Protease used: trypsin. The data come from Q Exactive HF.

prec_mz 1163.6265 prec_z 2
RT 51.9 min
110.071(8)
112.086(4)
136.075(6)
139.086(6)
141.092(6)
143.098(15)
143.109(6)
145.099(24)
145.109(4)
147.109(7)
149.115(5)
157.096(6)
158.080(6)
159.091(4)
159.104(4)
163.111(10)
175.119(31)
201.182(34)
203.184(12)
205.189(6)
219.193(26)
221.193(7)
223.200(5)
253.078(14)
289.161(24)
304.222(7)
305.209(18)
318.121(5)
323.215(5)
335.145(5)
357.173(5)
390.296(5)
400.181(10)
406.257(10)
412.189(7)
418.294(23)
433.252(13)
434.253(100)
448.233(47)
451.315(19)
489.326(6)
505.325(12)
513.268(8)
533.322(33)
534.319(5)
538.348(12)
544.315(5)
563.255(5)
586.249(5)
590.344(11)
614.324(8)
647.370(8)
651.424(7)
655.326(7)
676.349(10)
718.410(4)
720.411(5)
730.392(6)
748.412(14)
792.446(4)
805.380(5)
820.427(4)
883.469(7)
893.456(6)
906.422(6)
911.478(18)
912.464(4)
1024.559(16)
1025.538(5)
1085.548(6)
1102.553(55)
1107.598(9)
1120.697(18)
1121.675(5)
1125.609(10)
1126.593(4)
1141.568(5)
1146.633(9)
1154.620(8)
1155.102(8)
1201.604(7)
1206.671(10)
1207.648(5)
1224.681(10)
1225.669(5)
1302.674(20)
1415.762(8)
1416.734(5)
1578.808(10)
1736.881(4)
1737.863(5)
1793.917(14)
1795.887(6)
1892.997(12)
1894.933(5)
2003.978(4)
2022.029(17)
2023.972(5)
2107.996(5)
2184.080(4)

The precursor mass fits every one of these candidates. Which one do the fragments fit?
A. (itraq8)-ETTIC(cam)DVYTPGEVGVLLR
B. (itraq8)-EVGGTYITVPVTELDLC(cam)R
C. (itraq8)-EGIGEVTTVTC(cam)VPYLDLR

Candidate B.

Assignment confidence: 0.90
Annotation:
- 112.086: immonium R-NH3
- 136.075: immonium Y
- 157.096: int(VG)
- 175.119: y1
- 318.121: y2-NH3
- 335.145: y2
- 406.257: a1
- 434.253: b1
- 448.233: y3
- 505.325: a2
- 533.322: b2
- 563.255: y4
- 590.344: b3
- 647.370: b4
- 655.326: int(PVTELD)
- 676.349: y5
- 730.392: b5-H2O
- 748.412: b5
- 805.380: y6
- 893.456: b6-H2O
- 906.422: y7
- 911.478: b6
- 1024.559: b7
- 1085.548: y9-NH3
- 1102.553: y9
- 1107.598: b8-H2O
- 1125.609: b8
- 1154.620: p-H2O^2+
- 1155.102: p-NH3^2+
- 1201.604: y10
- 1206.671: b9-H2O
- 1224.681: b9
- 1302.674: y11
- 1415.762: y12
- 1578.808: y13
- 1736.881: y15
- 1793.917: y16
- 1892.997: y17